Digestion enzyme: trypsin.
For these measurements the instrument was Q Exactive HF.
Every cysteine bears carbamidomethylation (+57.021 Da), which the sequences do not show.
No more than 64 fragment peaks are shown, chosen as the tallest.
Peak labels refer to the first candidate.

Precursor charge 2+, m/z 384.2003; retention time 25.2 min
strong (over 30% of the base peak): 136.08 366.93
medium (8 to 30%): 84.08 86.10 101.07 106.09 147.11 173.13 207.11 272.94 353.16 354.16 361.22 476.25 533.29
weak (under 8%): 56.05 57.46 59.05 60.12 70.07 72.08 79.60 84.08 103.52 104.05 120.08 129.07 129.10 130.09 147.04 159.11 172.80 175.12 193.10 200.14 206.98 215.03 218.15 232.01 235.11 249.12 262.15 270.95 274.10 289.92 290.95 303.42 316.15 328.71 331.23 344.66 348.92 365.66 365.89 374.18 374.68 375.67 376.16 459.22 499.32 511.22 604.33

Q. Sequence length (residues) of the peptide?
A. Residue count: 7.

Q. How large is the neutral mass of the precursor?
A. M = (m/z − 1.00728) × 2 = 766.386 Da.

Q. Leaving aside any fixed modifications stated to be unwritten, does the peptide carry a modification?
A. No.

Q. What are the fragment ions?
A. {"y1": 147.11, "y2": 218.15, "y3": 331.23, "y5": 533.29, "y6": 604.33, "b2": 235.11, "y1-H2O": 129.10, "y1-NH3": 130.09, "y2-H2O": 200.14, "a2": 207.11, "ASD internal": 274.10, "SDL internal": 316.15, "immonium K-NH3": 84.08, "immonium L/I": 86.10, "immonium Y": 136.08}

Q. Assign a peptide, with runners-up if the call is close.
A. YASDLAK - 99%

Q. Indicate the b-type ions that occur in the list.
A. b2.

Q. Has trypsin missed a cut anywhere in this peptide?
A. No site was missed.

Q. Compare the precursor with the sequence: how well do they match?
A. The calculated m/z is 384.2003, so the error is -0.1 ppm.

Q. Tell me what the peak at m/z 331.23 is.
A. The annotation at m/z 331.23 is y3, which stands for the last 3 residues (LAK), charge 1+.